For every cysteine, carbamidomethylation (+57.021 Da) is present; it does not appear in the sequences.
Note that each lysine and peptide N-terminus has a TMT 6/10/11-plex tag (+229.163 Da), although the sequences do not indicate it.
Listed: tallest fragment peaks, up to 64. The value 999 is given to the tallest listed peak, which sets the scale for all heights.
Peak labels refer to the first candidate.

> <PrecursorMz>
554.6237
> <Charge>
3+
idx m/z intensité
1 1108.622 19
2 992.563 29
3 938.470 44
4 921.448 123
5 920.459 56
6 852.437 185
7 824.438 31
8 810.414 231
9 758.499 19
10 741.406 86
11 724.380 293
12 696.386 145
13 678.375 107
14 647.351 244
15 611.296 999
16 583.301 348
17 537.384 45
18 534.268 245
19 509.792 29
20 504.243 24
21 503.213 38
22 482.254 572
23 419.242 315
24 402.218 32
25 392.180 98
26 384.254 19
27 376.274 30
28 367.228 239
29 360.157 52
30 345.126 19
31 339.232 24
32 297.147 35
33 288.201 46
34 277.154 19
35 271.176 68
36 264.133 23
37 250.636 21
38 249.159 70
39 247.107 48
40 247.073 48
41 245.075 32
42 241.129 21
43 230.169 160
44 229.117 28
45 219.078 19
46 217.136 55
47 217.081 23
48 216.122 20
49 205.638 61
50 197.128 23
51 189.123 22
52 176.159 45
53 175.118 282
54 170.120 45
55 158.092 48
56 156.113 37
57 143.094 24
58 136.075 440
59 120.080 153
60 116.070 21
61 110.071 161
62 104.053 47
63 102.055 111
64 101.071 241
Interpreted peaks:
  611.296 b3
  482.254 b2
  136.075 imm Y
  583.301 a3
  419.242 y3
  724.380 b4
  175.118 y1
  534.268 y4
  647.351 y5
  101.071 imm Q
  367.228 b1
  810.414 y6
  852.437 b5
  110.071 imm H
  230.169 tag ion
  696.386 a4
  921.448 y7-NH3
  102.055 imm E
  392.180 int(YLD)
  249.159 int(YL-CO)
  271.176 y2-NH3
  920.459 y7-H2O
  360.157 int(LDM)
  247.073 int(DM)
  158.092 y1-NH3
  104.053 imm M
  288.201 y2
  938.470 y7
  297.147 b3-H2O 2+
  402.218 y3-NH3
  245.075 int(DE)
  824.438 a5
  229.117 int(LD)
  339.232 a1
  217.081 int(DE-CO)
  219.078 int(DM-CO)
  277.154 int(YL)
Shortlist:
#1 HDELQYLDMIR (confidence 0.99)
Mods: only the fixed ones
Calculated mass: 1660.8446 Da
Mass error: +2.8 ppm
Explained intensity: 85%
Backbone bonds with an ion: 10 of 10
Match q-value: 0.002
Species: Nematostella vectensis
Order not fixed by the main ion series: none

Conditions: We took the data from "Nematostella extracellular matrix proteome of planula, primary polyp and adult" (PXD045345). The sample comes from Nematostella vectensis. Sample details: material: decellularized mesoglea (extracellular matrix). The protease used was trypsin. Spectra from Q Exactive.